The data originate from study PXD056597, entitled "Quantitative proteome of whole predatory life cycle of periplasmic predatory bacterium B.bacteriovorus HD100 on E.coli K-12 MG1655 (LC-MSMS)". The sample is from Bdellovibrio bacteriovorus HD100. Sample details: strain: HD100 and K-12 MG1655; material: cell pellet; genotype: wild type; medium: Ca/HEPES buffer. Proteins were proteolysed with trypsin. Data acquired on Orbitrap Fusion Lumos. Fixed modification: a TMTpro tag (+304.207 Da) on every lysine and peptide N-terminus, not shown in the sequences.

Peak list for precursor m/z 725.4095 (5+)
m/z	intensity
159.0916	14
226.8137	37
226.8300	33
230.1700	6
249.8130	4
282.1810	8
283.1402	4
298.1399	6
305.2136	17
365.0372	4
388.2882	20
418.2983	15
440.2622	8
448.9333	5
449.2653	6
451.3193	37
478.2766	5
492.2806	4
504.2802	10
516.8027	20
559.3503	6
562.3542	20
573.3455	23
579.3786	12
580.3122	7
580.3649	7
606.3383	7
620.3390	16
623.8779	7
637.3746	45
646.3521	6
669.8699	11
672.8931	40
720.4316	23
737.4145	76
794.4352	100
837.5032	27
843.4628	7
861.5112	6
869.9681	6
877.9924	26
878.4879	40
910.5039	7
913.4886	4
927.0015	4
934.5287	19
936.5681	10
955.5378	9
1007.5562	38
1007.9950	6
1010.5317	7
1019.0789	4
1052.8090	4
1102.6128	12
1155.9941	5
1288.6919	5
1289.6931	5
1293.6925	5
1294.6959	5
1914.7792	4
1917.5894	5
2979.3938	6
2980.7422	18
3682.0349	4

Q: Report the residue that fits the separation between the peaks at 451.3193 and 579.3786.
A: Gap 128.0593: glutamine (Q), residue mass 128.0586.

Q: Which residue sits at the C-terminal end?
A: K, lysine.

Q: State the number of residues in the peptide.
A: A total of 23 residues.

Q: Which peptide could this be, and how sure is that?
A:
  RLEEISIQAENPAIWEKPAEMQK [98%]

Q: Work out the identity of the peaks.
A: 159.0916 immonium W; 282.1810 PAI internal; 283.1402 NPA internal; 298.1399 PAE internal; 305.2136 intact tag; 451.3193 y1; 504.2802 y6++; 516.8027 b6++; 562.3542 y2-NH3; 573.3455 b7++; 579.3786 y2; 637.3746 b8++; 672.8931 b9++; 720.4316 y7++; 737.4145 b10++; 794.4352 b11++; 861.5112 IWEK internal; 869.9681 b13-NH3++; 877.9924 y9++; 878.4879 b13++; 910.5039 y5; 934.5287 y10++; 1007.5562 y6

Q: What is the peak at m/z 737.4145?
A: That's b10++ at m/z 737.4145, in other words the first 10 residues (RLEEISIQAE), charge 2+.

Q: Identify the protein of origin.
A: Peptide chain release factor 2 (prfB, A0A1Z3N9J7), residues 70 to 92.